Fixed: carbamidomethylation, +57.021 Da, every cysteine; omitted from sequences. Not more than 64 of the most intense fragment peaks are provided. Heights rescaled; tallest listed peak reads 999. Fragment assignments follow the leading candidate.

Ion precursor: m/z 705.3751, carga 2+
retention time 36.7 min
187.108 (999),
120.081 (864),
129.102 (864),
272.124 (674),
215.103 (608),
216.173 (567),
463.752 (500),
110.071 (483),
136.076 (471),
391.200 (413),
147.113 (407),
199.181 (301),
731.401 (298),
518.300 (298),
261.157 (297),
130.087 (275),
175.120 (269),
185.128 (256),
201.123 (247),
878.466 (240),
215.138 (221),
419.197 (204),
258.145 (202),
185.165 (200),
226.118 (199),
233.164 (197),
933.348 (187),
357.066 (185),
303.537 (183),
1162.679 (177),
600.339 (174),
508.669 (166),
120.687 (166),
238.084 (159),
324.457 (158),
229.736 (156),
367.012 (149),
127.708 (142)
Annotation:
y1 147.113
y2 261.157
y5 518.300
y7 731.401
y8 878.466
b2 215.103
b3 272.124
b4 419.197
y1-H2O 129.102
y1-NH3 130.087
a2 187.108
a4 391.200
int. SI 201.123
int. GSI 258.145
immonium F 120.081
What it could be:
- DVGFIFVNGSINK | firm
Precursor mass error: +0.4 ppm; Share of listed intensity explained: 55%; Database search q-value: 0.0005; Precursor neutral mass: 1408.736 Da

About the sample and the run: The sample was taken from Anncaliia algerae. The study sought new polar tube proteins of the microsporidian Anncaliia algerae. Polar tubes were purified from germinated spores, and their proteins were extracted in three ways (total extract, SDS extract, and sequential SDS then DTT extract) and identified by LC-MS/MS. Conditions of this sample: material: purified polar tubes from germinated spores; extract: sequential extract: 2.5% SDS, then 2.5% SDS with 100 mM DTT. Enzymatic digestion was performed using trypsin. Spectra were recorded on Q Exactive HF using HCD fragmentation.